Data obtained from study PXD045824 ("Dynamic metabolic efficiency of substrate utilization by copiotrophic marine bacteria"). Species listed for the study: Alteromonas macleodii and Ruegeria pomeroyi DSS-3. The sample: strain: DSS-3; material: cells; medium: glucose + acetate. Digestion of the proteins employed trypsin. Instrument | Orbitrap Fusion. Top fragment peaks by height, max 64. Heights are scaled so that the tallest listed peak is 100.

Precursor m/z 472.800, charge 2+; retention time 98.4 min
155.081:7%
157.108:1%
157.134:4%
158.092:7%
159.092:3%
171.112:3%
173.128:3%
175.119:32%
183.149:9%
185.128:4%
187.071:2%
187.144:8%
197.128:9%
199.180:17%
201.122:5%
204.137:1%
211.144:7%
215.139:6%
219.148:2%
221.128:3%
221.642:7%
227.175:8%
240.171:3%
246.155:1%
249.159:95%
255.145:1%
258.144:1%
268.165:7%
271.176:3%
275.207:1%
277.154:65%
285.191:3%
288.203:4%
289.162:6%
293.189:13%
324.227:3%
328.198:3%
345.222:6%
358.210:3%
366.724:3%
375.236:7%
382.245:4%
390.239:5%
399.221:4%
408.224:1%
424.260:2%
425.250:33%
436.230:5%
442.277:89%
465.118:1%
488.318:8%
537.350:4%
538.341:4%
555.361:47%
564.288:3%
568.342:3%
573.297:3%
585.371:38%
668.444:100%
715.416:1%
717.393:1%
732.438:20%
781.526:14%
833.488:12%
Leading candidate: YLIIPGIR
Posterior probability: 99%
Modifications: none; Calculated monoisotopic mass: 943.5855 Da; Share of listed intensity explained: 73%; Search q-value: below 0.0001; Source protein: Methanethiol oxidase (SPO1643, Q5LSX1); Position in protein: 93-100; Taxon: Ruegeria pomeroyi; Precursor neutral mass: 943.585 Da
Assigned peaks: 155.081: int. PG, 157.108: y_1-H2O, 158.092: y_1-NH3, 171.112: int. GI, 175.119: y_1, 183.149: int. IP-CO, 199.180: int. LI-CO, 211.144: int. IP, 221.642: y_4++, 227.175: int. LI, 249.159: a_2, 268.165: int. IPG, 271.176: y_2-NH3, 277.154: b_2, 288.203: y_2, 324.227: int. IIP, 328.198: y_3-NH3, 345.222: y_3, 390.239: b_3, 425.250: y_4-NH3, 442.277: y_4, 555.361: y_5, 668.444: y_6, 781.526: y_7
Further peaks fit a co-eluting peptide: ITFPILSR [z=2] - 215.139: b_2, 375.236: y_3, 488.318: y_4, 585.371: y_5, 732.438: y_6, 833.488: y_7